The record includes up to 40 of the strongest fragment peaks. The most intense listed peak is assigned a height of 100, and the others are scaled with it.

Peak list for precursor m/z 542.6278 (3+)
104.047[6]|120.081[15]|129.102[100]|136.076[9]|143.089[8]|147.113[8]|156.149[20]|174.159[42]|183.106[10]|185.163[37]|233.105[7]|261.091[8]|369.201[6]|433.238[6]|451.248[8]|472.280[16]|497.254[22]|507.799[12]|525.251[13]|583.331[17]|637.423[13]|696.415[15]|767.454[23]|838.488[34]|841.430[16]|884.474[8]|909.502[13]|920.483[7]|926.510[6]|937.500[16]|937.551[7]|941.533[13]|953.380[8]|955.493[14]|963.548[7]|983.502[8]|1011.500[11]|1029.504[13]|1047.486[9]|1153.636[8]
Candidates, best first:
1. LVMETDVAAITLHGR, firm
Formula: C70H120N20O22S | Precursor error: +0.5 ppm | Share of listed intensity explained: 24%
Interpreted peaks: a2 = 185.16; y3 = 369.20; y5 = 583.33; y6 = 696.42; y7 = 767.45; y8 = 838.49; y9 = 937.55; y11 = 1153.64

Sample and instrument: Proteins were cut into peptides with trypsin.